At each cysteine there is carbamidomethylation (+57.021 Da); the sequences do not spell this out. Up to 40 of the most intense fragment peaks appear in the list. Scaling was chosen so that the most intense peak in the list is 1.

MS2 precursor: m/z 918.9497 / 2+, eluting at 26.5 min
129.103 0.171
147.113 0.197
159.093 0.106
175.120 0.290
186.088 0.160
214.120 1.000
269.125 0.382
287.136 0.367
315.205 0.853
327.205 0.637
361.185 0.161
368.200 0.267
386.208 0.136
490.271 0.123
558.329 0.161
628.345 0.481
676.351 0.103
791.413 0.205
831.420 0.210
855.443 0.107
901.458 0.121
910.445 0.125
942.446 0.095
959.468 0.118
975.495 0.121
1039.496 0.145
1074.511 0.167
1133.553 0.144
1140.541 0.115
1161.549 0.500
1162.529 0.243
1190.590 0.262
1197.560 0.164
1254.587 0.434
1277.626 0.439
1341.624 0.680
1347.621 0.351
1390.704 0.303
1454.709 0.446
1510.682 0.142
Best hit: GK(fo)LYWSDQGTDSGVPAK - 75%; alternatively (fo)-GKLYWSDQGTDSGVPAK - 15%
Organism: Homo sapiens
Precursor neutral mass: 1835.885 Da
Labelled peaks for the first candidate: 129.103 = y1-H2O | 147.113 = y1 | 159.093 = immonium W | 186.088 = int QG | 214.120 = b2 | 269.125 = int QGT-H2O | 287.136 = int QGT | 315.205 = y3 | 327.205 = b3 | 490.271 = b4 | 558.329 = y6 | 676.351 = b5 | 831.420 = y9 | 910.445 = p-NH3++ | 942.446 = y10-NH3 | 959.468 = y10 | 1074.511 = y11 | 1161.549 = y12 | 1347.621 = y13 | 1510.682 = y14

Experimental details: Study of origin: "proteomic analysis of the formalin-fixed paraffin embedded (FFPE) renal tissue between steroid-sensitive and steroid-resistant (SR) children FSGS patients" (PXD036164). Sample: Homo sapiens. Conditions of this sample: material: kidney biopsy, formalin-fixed paraffin-embedded; clinical group: focal segmental glomerulosclerosis (children). Protease for the digest: trypsin. How were the spectra acquired? On Q Exactive HF, using HCD.